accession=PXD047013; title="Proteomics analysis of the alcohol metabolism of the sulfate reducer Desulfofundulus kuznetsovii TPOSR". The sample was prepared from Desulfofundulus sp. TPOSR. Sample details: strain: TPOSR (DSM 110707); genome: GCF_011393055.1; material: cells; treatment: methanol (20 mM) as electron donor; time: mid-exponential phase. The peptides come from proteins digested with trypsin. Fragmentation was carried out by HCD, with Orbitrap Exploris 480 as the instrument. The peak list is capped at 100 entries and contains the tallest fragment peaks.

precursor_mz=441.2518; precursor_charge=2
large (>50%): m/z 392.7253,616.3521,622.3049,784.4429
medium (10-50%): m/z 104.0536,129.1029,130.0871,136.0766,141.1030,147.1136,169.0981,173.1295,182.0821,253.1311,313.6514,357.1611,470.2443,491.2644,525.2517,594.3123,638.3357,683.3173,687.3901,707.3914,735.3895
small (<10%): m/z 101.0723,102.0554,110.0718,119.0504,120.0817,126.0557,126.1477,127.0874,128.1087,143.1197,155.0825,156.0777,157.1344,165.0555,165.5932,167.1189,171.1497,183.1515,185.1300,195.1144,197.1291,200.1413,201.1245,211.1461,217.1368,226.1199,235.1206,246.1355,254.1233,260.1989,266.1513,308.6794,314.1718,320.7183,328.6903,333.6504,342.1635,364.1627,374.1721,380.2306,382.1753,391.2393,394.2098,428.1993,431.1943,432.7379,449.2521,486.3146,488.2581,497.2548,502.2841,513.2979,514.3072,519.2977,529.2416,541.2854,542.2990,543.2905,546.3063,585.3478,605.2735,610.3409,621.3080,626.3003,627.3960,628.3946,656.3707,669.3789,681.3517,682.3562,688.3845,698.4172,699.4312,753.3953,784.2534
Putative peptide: PPAPQMIK, probability 0.99
Mods: none; Explained intensity: 67%; Bonds covered: 7 of 7; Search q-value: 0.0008; Termini: one end was not made by the enzyme; Residues the ladder does not order: none
Matched peaks: 101.0723 = Imm-Q, 104.0536 = Imm-M, 129.1029 = y1-H2O, 130.0871 = y1-NH3, 141.1030 = internal PA-CO, 147.1136 = y1, 167.1189 = a2, 169.0981 = internal PA, 195.1144 = b2, 226.1199 = internal PQ, 260.1989 = y2, 266.1513 = b3, 308.6794 = y5^2, 357.1611 = internal PQM, 391.2393 = y3, 392.7253 = y7^2, 394.2098 = internal PAPQ, 428.1993 = internal APQM, 432.7379 = precursor-NH3^2, 470.2443 = internal PQMI, 491.2644 = b5, 519.2977 = y4, 525.2517 = internal PAPQM, 594.3123 = a6, 605.2735 = b6-NH3, 616.3521 = y5, 622.3049 = b6, 638.3357 = internal PAPQMI, 687.3901 = y6, 707.3914 = a7, 735.3895 = b7, 784.4429 = y7